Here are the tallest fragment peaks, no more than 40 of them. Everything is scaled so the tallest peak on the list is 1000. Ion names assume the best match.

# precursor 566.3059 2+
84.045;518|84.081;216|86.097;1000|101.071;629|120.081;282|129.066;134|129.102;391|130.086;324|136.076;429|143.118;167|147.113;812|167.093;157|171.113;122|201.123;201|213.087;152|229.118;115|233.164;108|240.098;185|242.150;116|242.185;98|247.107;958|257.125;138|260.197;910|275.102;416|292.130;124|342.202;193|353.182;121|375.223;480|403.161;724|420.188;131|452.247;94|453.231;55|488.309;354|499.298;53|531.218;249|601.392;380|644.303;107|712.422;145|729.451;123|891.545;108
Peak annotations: y1 = 147.11, y2 = 260.20, y3 = 375.22, y4 = 488.31, y5 = 601.39, y6 = 729.45, b2 = 275.10, b3 = 403.16, b4 = 531.22, b5 = 644.30, y1-H2O = 129.10, y1-NH3 = 130.09, y2-H2O = 242.19, y6-NH3 = 712.42, a1 = 84.05, a2 = 247.11, internal LD-CO = 201.12, internal LD = 229.12, internal QL = 242.15, internal QQ = 257.13, internal YQ = 292.13, internal LLD = 342.20, internal YQQ = 420.19, immonium K-NH3 = 84.08, immonium L/I = 86.10, immonium Q = 101.07, immonium Y = 136.08
Assignment: (-h2o)-EYQQLLDIK [0.99]
Modified residues: dehydration on the N-terminus; Theoretical neutral mass: 1130.5972 Da; Precursor mass error: +0.1 ppm; Share of listed intensity explained: 86%; Bonds covered: 7 of 8; Stretches of unproven order: E1-Y2

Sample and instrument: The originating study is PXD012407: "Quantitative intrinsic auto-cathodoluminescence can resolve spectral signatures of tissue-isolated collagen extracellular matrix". Measured on Q Exactive.